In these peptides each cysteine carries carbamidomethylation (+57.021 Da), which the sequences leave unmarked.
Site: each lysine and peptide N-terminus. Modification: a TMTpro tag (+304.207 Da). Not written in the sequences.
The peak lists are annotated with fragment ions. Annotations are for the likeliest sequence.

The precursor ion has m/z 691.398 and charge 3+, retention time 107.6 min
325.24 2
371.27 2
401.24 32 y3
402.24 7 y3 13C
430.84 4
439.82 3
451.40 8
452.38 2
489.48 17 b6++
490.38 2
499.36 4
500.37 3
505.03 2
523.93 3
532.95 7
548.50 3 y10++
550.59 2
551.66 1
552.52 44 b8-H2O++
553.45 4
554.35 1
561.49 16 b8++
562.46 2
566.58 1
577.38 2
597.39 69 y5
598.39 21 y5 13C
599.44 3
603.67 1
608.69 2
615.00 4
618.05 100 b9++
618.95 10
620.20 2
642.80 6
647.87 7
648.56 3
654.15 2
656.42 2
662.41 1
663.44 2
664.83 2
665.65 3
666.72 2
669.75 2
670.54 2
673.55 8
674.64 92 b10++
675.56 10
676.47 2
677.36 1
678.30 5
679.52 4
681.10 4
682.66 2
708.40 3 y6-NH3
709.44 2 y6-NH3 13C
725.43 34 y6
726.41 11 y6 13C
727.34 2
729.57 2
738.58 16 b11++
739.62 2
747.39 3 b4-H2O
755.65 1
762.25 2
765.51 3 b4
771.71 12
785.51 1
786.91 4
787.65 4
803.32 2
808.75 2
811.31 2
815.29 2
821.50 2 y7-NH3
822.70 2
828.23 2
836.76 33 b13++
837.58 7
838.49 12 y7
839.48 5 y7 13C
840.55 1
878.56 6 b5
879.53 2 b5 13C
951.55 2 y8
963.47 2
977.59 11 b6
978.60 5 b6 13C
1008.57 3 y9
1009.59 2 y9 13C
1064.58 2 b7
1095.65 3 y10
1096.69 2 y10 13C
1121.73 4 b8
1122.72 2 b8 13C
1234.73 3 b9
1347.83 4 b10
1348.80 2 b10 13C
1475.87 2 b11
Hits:
- ELMSLVSGLLQPVPER [very high]
Calculated mass: 2071.1672 Da; Explained intensity: 74%; Precursor neutral mass: 2071.172 Da; Residues the ladder does not order: E1-S4, P12-V13, P14-R16

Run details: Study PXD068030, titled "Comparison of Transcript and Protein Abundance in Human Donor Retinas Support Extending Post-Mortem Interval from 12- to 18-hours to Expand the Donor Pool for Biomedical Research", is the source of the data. Species: Homo sapiens. The protease used was trypsin. Fragment spectra were generated by CID and measured on Orbitrap Eclipse. The fragment scans are low resolution (about ±0.5 m/z).